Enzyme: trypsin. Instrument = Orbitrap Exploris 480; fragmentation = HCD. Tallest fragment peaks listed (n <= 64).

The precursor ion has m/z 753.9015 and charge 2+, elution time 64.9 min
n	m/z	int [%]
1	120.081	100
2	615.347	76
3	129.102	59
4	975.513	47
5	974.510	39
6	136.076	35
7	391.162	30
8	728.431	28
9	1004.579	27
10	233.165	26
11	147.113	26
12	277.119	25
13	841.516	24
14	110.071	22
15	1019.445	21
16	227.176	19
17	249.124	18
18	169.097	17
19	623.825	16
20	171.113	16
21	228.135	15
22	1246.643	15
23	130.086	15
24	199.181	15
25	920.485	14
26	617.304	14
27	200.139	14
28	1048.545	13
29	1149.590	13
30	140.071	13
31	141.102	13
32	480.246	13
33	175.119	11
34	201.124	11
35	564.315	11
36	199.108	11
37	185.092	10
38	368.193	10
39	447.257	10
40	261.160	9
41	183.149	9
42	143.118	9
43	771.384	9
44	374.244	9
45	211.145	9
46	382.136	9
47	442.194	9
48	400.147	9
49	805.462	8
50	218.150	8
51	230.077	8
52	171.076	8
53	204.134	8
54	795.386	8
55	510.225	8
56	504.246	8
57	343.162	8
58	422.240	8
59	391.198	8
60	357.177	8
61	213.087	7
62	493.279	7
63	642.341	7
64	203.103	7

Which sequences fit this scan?
LFPTQDLQAAFQK
Chance of being right: 99%

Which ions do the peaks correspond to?
* 147.113 = y(1)
* 422.240 = y(3)
* 493.279 = y(4)
* 564.315 = y(5)
* 805.462 = y(7)
* 920.485 = y(8)
* 1048.545 = y(9)
* 1149.590 = y(10)
* 1246.643 = y(11)
* 623.825 = y(11)++
* 261.160 = b(2)
* 129.102 = y(1)-H2O
* 130.086 = y(1)-NH3
* 233.165 = a(2)
* 357.177 = QDL internal
* 442.194 = PTQD internal
* 120.081 = immonium F

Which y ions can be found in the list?
y1, y3, y4, y5, y7, y8, y9, y10 and y11.

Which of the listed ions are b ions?
b2.

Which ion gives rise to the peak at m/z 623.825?
The ion y(11)++ gives the peak at m/z 623.825; it corresponds to the last 11 residues (PTQDLQAAFQK), charge 2+.